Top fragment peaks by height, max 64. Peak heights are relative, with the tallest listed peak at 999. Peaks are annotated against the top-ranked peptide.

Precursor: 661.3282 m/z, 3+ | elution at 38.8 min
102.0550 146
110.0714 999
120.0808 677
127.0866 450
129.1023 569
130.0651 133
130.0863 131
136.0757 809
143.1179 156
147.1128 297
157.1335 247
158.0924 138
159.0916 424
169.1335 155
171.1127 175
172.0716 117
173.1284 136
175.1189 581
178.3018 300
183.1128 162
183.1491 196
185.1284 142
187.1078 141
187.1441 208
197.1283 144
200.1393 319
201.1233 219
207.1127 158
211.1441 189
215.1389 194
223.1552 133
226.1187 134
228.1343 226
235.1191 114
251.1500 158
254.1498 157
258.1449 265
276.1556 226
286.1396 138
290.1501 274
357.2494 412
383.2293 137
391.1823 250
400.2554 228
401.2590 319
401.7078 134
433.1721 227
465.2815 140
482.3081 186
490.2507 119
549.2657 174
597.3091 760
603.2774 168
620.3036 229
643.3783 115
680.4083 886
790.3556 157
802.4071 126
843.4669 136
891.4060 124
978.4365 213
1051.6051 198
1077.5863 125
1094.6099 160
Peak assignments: y1 +K 147.1128 | y2 +E 276.1556 | y3 +D 391.1823 | y4 +V 490.2507 | y7 +EGN 790.3556 | y8 +T 891.4060 | y9 +S 978.4365 | b4 549.2657 | b5 +A 620.3036 | y1-H2O 129.1023 | y1-NH3 130.0863 | y2-H2O 258.1449 | b3-NH3 433.1721 | b5-NH3 603.2774 | b7-H2O 802.4071 | b7-H2O 2+ 401.7078 | internal-DVA 286.1396 | imm(E) 102.0550 | imm(Y) 136.0757
Rank 1: K(carb)YDVAVTLASTEGNVDEK (confidence 0.90)
Modifications: carbamylation on K1 | Formula: C84H136N22O33 | Monoisotopic mass: 1980.9640 Da | Precursor error: -0.6 ppm | Share of listed intensity explained: 28% | Bond coverage: 9 of 17

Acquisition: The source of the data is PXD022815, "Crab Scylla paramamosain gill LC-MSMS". Sample: Scylla paramamosain. Cleavage enzyme: trypsin. How were the spectra acquired? On Orbitrap Fusion Lumos, using HCD.